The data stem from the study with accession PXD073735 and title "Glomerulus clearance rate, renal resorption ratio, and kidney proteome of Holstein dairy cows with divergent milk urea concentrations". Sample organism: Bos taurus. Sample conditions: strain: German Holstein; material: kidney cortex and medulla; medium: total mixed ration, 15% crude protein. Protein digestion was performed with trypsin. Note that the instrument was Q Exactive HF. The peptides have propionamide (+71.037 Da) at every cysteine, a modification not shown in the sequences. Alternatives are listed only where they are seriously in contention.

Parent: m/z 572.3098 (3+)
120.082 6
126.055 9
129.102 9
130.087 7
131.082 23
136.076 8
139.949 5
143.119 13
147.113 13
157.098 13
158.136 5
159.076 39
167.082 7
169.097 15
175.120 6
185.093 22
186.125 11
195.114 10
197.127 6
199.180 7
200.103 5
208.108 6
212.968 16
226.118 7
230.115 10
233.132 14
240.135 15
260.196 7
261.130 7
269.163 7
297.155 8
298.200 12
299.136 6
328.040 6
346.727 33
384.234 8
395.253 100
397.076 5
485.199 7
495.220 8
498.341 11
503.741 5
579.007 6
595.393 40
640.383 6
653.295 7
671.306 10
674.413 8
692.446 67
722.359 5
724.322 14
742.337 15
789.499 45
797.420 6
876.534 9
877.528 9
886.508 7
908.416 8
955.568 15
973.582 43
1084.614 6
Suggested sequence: SAASEGPAAPSPPPPLLR
Chance of being right: 99%
Mods: none
Monoisotopic mass: 1713.9050 Da
Share of listed intensity explained: 72%
Cleavages seen: 10 of 17
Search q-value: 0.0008
Species: Bos taurus
Precursor neutral mass: 1713.908 Da
Specificity: one end was not made by the enzyme
Residues whose order the peaks leave open: S1-A2, S4-A8, P15-L17
Assigned peaks: {"131.082": "a2", "157.098": "int. PS-CO", "159.076": "b2", "167.082": "int. PS-H2O", "169.097": "int. PA", "175.120": "y1", "185.093": "int. PS", "195.114": "int. PP", "226.118": "int. GPA", "230.115": "b3", "240.135": "int. PAA", "297.155": "int. GPAA", "298.200": "y5++", "299.136": "b4-H2O", "346.727": "y6++", "395.253": "y7++", "485.199": "b6-H2O", "498.341": "y4", "595.393": "y5", "653.295": "b8-H2O", "671.306": "b8", "692.446": "y6", "724.322": "b9-H2O", "742.337": "b9", "789.499": "y7", "876.534": "y8", "908.416": "b11-H2O", "955.568": "y9-H2O", "973.582": "y9"}